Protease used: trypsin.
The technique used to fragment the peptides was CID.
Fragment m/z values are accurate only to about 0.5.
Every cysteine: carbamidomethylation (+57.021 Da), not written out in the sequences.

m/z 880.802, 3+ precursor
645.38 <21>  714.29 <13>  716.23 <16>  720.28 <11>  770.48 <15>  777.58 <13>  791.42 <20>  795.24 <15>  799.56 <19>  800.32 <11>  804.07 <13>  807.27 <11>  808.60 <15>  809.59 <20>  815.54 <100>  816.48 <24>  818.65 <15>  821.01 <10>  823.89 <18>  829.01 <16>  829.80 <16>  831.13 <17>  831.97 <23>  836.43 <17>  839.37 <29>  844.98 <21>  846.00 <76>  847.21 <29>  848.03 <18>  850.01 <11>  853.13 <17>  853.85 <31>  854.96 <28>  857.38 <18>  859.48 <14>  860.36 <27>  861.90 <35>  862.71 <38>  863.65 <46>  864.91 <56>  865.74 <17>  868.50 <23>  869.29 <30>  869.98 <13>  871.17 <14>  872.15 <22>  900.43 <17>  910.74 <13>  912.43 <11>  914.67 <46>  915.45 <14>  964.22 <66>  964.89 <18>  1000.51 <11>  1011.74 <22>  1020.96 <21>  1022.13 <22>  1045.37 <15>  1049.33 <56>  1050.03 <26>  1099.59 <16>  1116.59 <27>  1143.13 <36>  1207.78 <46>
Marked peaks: y4 645.38, b7 714.29, y15(2+) 815.54, y16(2+) 864.91, b18(2+) 871.17, y7 900.43, b9 912.43, y17(2+) 914.67, y18(2+) 964.22, b10 or y19-18(2+) 1011.74, y20(2+) 1049.33, y21(2+) 1099.59, y22(2+) 1143.13, y23(2+) 1207.78
Assignment: LLESTGIVVVPGSGFGQVPGTWHFR
Confidence in the match: 0.90
Other contenders: none found
Modifications: none
Theoretical neutral mass: 2639.3860 Da
Cleavages seen: 10 of 24
Residues the ladder does not order: G6-I7, P11-V18, P19-T21, W22-R25